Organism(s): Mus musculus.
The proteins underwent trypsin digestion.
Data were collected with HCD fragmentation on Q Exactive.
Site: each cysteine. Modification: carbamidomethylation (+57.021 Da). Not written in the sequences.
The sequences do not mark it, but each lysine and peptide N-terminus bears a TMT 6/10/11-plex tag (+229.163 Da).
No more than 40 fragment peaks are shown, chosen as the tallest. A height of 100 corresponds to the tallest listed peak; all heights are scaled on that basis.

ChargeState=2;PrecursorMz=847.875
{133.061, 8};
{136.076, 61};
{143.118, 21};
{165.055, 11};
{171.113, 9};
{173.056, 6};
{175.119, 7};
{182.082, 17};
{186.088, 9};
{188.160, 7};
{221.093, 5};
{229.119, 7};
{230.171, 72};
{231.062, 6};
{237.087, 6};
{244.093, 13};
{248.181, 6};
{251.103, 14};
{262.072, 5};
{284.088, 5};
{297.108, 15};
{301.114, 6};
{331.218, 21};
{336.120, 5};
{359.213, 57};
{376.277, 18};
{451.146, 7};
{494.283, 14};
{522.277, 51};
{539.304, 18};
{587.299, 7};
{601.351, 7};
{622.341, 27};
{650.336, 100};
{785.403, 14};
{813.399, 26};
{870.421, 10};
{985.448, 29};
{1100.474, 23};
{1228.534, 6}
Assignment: EYQYGDDQGIDY, confident
PTMs: only the fixed ones
Chemical formula: C72[13C]4H104N15[15N]O28
Intensity explained: 84%
Backbone bonds with an ion: 10 of 11
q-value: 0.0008
Protein: Calponin-3 (Cnn3, Q9DAW9)
Species: Mus musculus
Neutral mass: 1693.735 Da
Order not shown by the fragments: G9-I10
Fragment ions: Imm-Y 136.08, int GI-CO 143.12, int GI 171.11, int GD 173.06, y1 182.08, int QG 186.09, int YG 221.09, int ID 229.12, intact tag 230.17, int DD 231.06, int DQ 244.09, y2 297.11, int DQG 301.11, a1 331.22, int YGD 336.12, b1 359.21, int YGDD 451.15, a2 494.28, b2 522.28, a3 622.34, b3 650.34, a4 785.40, b4 813.40, b5 870.42, b6 985.45, b7 1100.47, b8 1228.53